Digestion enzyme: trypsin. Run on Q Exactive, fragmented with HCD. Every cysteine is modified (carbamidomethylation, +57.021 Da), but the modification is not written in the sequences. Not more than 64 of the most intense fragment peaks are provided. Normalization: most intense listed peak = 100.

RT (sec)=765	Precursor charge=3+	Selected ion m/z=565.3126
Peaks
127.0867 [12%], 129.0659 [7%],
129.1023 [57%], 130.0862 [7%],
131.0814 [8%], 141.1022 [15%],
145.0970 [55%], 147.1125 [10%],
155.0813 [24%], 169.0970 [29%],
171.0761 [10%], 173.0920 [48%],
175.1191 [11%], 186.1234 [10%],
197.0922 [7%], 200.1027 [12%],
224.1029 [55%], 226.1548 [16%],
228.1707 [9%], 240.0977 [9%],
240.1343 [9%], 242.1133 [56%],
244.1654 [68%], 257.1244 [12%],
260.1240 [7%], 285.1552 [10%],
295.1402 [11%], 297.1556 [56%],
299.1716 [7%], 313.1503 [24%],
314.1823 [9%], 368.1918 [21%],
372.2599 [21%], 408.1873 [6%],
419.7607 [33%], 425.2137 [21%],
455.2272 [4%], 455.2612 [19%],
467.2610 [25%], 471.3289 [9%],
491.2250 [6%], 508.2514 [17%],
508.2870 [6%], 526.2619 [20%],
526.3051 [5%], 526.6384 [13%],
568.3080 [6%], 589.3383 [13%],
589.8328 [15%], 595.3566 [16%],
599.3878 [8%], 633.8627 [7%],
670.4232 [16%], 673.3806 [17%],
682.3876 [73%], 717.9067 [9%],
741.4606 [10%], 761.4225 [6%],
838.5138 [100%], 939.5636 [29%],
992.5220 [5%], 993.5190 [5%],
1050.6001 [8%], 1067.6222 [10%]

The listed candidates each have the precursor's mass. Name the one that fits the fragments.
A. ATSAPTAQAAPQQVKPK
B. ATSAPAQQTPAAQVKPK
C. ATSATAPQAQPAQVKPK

Option B, ATSAPAQQTPAAQVKPK. Looking at matched b and y ions, we get 11 for A, 17 for B and 11 for C.

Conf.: confident
Annotated peaks:
  129.1023 y1-H2O
  130.0862 y1-NH3
  141.1022 internal AP-CO
  145.0970 a2
  147.1125 y1
  155.0813 b2-H2O
  169.0970 internal AP
  173.0920 b2
  200.1027 internal AQ
  226.1548 y2-H2O
  228.1707 internal VK
  240.1343 internal APA
  242.1133 b3-H2O
  244.1654 y2
  257.1244 internal QQ
  260.1240 b3
  297.1556 internal PAQ
  299.1716 internal AQV
  313.1503 b4-H2O
  368.1918 internal APAQ
  372.2599 y3
  419.7607 y8^2+
  425.2137 internal PAQQ
  455.2272 internal QQTP
  467.2610 internal PAAQV
  471.3289 y4
  526.2619 internal PAQQT
  589.3383 y11-H2O^2+
  589.8328 y11-NH3^2+
  595.3566 internal PAAQVK
  599.3878 y5
  633.8627 y12^2+
  670.4232 y6
  673.3806 y13-H2O^2+
  682.3876 y13^2+
  717.9067 y14^2+
  741.4606 y7
  761.4225 y15^2+
  838.5138 y8
  939.5636 y9
  1050.6001 y10-NH3
  1067.6222 y10